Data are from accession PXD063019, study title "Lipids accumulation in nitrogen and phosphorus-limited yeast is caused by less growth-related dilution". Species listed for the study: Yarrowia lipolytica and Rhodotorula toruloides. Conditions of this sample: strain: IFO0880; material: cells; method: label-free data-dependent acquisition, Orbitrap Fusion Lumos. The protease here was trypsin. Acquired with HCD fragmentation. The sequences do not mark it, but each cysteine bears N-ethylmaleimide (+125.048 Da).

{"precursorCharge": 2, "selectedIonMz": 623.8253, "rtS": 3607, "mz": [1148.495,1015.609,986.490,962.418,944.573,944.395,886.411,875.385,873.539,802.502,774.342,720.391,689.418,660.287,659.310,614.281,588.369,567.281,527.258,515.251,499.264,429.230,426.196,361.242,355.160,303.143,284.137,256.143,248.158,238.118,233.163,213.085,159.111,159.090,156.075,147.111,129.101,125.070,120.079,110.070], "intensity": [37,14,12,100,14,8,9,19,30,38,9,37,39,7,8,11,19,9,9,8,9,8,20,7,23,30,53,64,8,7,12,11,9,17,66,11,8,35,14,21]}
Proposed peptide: LFEHPFDLTK, probability 99%
Modified residues: none
Calculated mass: 1245.6394 Da
Precursor mass error: -2.7 ppm
Matched intensity: 20%
Annotation: 147.111 -> y1, 248.158 -> y2, 361.242 -> y3, 720.391 -> y6, 429.230 -> y7^2, 986.490 -> y8, 567.281 -> y9^2, 527.258 -> b4, 886.411 -> b7, 129.101 -> y1-H2O, 233.163 -> a2, 499.264 -> a4, 110.070 -> H immonium, 120.079 -> F immonium
Apparently also in the isolation window: ETAAALTGLSLAK (2+, m/z 623.35): 588.369 -> y6, 689.418 -> y7, 802.502 -> y8, 873.539 -> y9, 944.573 -> y10, 1015.609 -> y11